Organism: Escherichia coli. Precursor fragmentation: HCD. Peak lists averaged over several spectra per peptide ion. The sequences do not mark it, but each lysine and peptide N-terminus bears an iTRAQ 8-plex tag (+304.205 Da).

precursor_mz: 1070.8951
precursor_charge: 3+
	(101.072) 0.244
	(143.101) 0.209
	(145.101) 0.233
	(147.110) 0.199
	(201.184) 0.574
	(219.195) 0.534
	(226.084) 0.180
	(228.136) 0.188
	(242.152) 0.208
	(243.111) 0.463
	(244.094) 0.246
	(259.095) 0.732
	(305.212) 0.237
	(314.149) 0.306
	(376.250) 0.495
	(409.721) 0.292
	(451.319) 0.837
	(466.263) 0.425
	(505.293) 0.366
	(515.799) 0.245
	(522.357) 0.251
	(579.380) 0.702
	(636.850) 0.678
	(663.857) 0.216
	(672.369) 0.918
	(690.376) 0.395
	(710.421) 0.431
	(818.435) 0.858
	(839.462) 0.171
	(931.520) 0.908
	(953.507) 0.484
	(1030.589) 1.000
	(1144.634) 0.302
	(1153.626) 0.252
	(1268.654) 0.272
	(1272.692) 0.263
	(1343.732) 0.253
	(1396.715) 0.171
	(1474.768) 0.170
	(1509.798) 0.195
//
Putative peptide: AEGQQLVNQAMGGILQDSINEMGAK
Reliability: 99%
Not ruled out: none close
Chemical formula: C121[13C]14H228N38[15N]2O45S2
Calculated mass: 3209.6634 Da
Bond coverage: 20 of 24
From protein: Uncharacterized protein YggN (yggN, P0ADS9)
Species: Escherichia coli
Fragment ions: y(1) at 451.32, y(2) at 522.36, y(3) at 579.38, y(4) at 710.42, y(5) at 839.46, y(6) at 953.51, y(8) at 1153.63, y(9) at 1268.65, y(10) at 1396.72, y(11) at 1509.80, b(1) at 376.25, b(2) at 505.29, b(4) at 690.38, b(5) at 818.44, b(6) at 931.52, b(7) at 1030.59, b(8) at 1144.63, b(9) at 1272.69, b(10) at 1343.73, b(11) at 1474.77, b(4)-H2O at 672.37, int. IN at 228.14, int. QL at 242.15, int. NQ at 243.11, int. QD at 244.09, int. GQQ at 314.15, imm. Q at 101.07, intact tag at 305.21